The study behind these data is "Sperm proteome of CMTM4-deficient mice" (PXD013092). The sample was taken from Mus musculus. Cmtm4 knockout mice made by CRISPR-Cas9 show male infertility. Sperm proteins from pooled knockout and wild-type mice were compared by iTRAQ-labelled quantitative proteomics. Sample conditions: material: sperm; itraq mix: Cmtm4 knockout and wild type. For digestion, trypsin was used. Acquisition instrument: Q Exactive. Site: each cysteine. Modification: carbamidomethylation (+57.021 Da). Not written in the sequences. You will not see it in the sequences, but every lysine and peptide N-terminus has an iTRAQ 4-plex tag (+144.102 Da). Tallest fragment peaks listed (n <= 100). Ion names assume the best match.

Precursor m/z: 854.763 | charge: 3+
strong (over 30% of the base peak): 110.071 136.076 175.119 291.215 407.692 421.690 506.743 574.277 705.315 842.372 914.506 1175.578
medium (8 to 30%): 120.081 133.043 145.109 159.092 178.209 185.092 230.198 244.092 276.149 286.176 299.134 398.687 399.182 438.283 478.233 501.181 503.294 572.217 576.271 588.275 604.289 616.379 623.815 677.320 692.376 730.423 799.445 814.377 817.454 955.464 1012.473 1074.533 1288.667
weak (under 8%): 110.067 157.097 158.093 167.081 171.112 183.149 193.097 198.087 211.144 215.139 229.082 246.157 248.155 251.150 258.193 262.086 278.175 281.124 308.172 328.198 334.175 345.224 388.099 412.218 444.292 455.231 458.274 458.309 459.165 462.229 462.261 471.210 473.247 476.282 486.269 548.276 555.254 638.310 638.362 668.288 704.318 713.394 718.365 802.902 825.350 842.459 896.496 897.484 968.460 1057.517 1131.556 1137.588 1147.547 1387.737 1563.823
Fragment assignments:
y1 +R: 175.119
y3 +GL: 345.224
y5 +GT: 503.294
y6 +L: 616.379
y7 +N: 730.423
y8 +S: 817.454
y9 +P: 914.506
y10 +C: 1074.533
y11 +T: 1175.578
y12 +L: 1288.667
y13 +V: 1387.737
b1 +M: 276.149
b2 +W: 462.229
b3 +N: 576.271
b4 +E: 705.315
b5 +H: 842.372
b5++: 421.690
b6 +L: 955.464
b6++: 478.233
b7 +G: 1012.473
b7++: 506.743
b8++ +Y: 588.275
y1-NH3: 158.093
y3-NH3: 328.198
y5-NH3: 486.269
y7-NH3: 713.394
y8-H2O: 799.445
y9-H2O: 896.496
y9-NH3: 897.484
y10-NH3: 1057.517
b5-NH3: 825.350
a1: 248.155
a3: 548.276
a4: 677.320
a5: 814.377
int PS-CO: 157.097
int PS-H2O: 167.081
int LG: 171.112
int PS: 185.092
int LT: 215.139
int NE: 244.092
int HL: 251.150
int TC: 262.086
int PSN-H2O: 281.124
int PSN: 299.134
int HLG: 308.172
int LGY: 334.175
int PSNL: 412.218
int CPSN: 459.165
immonium H: 110.071
immonium C(cam): 133.043
immonium Y: 136.076
immonium W: 159.092
intact tag: 145.109
Rank 1: MWNEHLGYVLTCPSNLGTGLR
Confidence in the match: almost certain, 99%
PTMs: only the fixed ones
Molecular formula: C110[13C]3H176N31[15N]O32S2
Monoisotopic mass: 2561.2641 Da
Explained intensity: 71%
Cleavages seen: 18 of 20
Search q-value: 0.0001
Precursor neutral mass: 2561.267 Da